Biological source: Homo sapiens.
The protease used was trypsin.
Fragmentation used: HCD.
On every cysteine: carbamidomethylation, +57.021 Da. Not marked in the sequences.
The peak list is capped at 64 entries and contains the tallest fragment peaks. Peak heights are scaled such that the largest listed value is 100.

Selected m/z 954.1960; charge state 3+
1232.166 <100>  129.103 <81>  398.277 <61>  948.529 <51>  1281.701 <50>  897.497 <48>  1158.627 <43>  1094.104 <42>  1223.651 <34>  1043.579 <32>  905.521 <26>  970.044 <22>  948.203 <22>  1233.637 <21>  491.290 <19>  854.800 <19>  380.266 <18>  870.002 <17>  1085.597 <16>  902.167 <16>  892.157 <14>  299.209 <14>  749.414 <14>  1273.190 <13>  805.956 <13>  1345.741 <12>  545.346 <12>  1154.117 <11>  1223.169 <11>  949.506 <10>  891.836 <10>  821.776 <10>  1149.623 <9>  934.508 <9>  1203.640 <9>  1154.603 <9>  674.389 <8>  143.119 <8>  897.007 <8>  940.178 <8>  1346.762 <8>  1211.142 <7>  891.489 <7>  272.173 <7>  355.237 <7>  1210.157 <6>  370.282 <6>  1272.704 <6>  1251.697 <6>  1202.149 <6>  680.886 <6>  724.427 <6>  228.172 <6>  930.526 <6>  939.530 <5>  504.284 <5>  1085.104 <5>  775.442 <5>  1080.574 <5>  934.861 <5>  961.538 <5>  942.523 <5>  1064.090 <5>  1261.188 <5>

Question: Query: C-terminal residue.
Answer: Arginine, symbol R.

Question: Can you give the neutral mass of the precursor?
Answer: That works out to 2859.566 Da: (m/z − 1.00728) × 3.

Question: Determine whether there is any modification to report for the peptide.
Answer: No, there is none to report.

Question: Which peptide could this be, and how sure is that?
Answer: AVKVFETFEAKIHHLETRPAQRPR - confident

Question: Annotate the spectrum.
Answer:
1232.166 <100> [y20(2+)]  129.103 <81> [n/a]  398.277 <61> [b4]  948.529 <51> [precursor-17(3+)]  1281.701 <50> [y21(2+)]  897.497 <48> [y22(3+)]  1158.627 <43> [y19(2+)]  1094.104 <42> [y18(2+)]  1223.651 <34> [y20-17(2+)]  1043.579 <32> [y17(2+)]  905.521 <26> [y15(2+)]  970.044 <22> [y16(2+)]  948.203 <22> [precursor-18(3+)]  1233.637 <21> [n/a]  491.290 <19> [y8(2+)]  854.800 <19> [y21(3+)]  380.266 <18> [b4-18]  870.002 <17> [y14(2+)]  1085.597 <16> [y18-17(2+)]  902.167 <16> [n/a]  892.157 <14> [n/a]  299.209 <14> [b3]  749.414 <14> [y12(2+)]  1273.190 <13> [y21-17(2+)]  805.956 <13> [y13(2+)]  1345.741 <12> [y22(2+)]  545.346 <12> [b5]  1154.117 <11> [n/a]  1223.169 <11> [n/a]  949.506 <10> [n/a]  891.836 <10> [n/a]  821.776 <10> [n/a]  1149.623 <9> [y19-18(2+)]  934.508 <9> [n/a]  1203.640 <9> [n/a]  1154.603 <9> [n/a]  674.389 <8> [b6]  143.119 <8> [a2]  897.007 <8> [y15-17(2+)]  940.178 <8> [n/a]  1346.762 <8> [n/a]  1211.142 <7> [n/a]  891.489 <7> [n/a]  272.173 <7> [y2]  355.237 <7> [n/a]  1210.157 <6> [n/a]  370.282 <6> [a4]  1272.704 <6> [n/a]  1251.697 <6> [n/a]  1202.149 <6> [n/a]  680.886 <6> [y11(2+)]  724.427 <6> [y6]  228.172 <6> [int VK]  930.526 <6> [y23(3+)]  939.530 <5> [n/a]  504.284 <5> [int KVFE]  1085.104 <5> [y18-18(2+)]  775.442 <5> [b7]  1080.574 <5> [n/a]  934.861 <5> [n/a]  961.538 <5> [y16-17(2+)]  942.523 <5> [n/a]  1064.090 <5> [n/a]  1261.188 <5> [n/a]